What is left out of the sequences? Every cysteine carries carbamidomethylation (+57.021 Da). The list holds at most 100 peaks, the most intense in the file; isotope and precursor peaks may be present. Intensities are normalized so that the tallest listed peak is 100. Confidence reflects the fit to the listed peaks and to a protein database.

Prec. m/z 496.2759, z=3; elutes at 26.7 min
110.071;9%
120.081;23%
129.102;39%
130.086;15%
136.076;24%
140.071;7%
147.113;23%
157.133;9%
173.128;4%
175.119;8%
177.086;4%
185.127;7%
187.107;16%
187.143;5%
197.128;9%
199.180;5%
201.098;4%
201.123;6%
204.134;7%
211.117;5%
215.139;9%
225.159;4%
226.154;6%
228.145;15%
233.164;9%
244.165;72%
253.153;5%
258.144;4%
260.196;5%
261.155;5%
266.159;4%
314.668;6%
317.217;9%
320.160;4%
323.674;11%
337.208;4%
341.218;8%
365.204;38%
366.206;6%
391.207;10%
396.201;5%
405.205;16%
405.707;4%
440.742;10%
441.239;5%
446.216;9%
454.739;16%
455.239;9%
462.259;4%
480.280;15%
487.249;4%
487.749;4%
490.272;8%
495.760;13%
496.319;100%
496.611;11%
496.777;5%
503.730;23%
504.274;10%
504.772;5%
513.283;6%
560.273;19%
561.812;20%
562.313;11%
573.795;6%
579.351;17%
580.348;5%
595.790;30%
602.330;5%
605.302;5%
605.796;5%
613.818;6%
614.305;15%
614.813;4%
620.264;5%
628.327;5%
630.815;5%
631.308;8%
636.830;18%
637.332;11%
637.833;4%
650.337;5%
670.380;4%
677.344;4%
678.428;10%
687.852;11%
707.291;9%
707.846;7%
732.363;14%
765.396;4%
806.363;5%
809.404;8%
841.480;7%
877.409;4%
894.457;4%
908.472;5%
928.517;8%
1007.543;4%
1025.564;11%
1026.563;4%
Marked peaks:
  147.113 y(1) +K
  260.196 y(2) +L
  317.217 y(3) +G
  480.280 y(4) +Y
  579.351 y(5) +V
  841.480 y(7) +YV
  928.517 y(8) +S
  1025.564 y(9) +P
  513.283 y(9)++
  561.812 y(10)++ +P
  228.145 b(2) +AR
  365.204 b(3) +H
  462.259 b(4) +P
  323.674 b(6)++ +PS
  809.404 b(7) +Y
  405.205 b(7)++
  908.472 b(8) +V
  454.739 b(8)++
  1007.543 b(9) +V
  504.274 b(9)++
  129.102 y(1)-H2O
  130.086 y(1)-NH3
  211.117 b(2)-NH3
  628.327 b(6)-H2O
  314.668 b(6)-H2O++
  396.201 b(7)-H2O++
  337.208 a(3)
  490.272 p-H2O+++
  320.160 internal VYG
  110.071 imm H
  136.076 imm Y
  366.206 b(3) isotope
  405.707 b(7)++ isotope
  455.239 b(8)++ isotope
  504.772 b(9)++ isotope
  562.313 y(10)++ isotope
  1026.563 y(9) isotope
Candidates:
1) ARHPPSYVVYGLK (0.99)
Chemical formula: C70H107N19O17 | Precursor mass error: -2.3 ppm | Bonds covered: 11 of 12 | Observed mass: 1485.806 Da | Order taken from the database: A1-R2

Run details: Sample details: run type: standard. How were the ions fragmented? By HCD. These are synthetic peptides, not a digest.